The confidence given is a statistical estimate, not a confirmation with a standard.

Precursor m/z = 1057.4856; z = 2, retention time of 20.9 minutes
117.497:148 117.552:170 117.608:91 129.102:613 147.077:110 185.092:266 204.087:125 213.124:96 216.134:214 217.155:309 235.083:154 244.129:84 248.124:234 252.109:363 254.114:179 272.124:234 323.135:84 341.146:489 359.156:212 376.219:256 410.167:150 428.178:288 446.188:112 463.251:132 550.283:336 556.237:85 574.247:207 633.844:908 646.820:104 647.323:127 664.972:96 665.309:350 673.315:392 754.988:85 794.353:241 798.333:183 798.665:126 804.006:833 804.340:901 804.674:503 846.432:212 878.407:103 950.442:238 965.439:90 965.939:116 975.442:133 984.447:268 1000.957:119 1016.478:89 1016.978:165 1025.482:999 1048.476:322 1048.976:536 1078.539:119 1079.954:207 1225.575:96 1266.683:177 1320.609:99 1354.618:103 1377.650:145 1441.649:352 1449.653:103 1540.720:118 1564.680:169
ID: (ac)-AASSSQVSEM(ox)KGVEDSSKTQ
Certainty: 99%
Modifications: acetylation on the N-terminus and oxidation on M10
Error: +4.0 ppm
Share of listed intensity explained: 55%
Bonds covered: 18 of 19
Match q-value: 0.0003
Protein match: Proline-rich transmembrane protein 2 (Prrt2, E9PUL5)
Residues: 2-21
Organism: Mus musculus
Observed mass: 2112.957 Da
Residues whose order the peaks leave open: G12-V13
Peak labels: [(147.077, "y1"), (248.124, "y2"), (376.219, "y3"), (463.251, "y4"), (550.283, "y5"), (665.309, "y6"), (794.353, "y7"), (950.442, "y9"), (1078.539, "y10"), (1225.575, "y11"), (1354.618, "y12"), (1441.649, "y13"), (1540.720, "y14"), (878.407, "y16(2+)"), (965.439, "y18(2+)"), (1000.957, "y19(2+)"), (185.092, "b2"), (272.124, "b3"), (359.156, "b4"), (446.188, "b5"), (574.247, "b6"), (673.315, "b7"), (1320.609, "b13"), (1449.653, "b14"), (1564.680, "b15"), (984.447, "b19(2+)"), (1377.650, "y13-CH4SO"), (254.114, "b3-H2O"), (341.146, "b4-H2O"), (428.178, "b5-H2O"), (556.237, "b6-H2O"), (975.442, "b19-H2O(2+)"), (244.129, "a3"), (1025.482, "precursor-CH4SO(2+)"), (1048.476, "precursor-H2O(2+)"), (1048.976, "precursor-NH3(2+)"), (216.134, "int SK"), (965.939, "y18(2+)+i")]

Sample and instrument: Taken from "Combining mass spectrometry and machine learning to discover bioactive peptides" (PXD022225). The sample was prepared from Mus musculus. Recorded for this sample: material: brain; strain: C57BL/KS; genotype: Lepr db/+; health: lean control; time: age 15 weeks. The experiment did not involve protease digestion of the sample. Fragmented using HCD.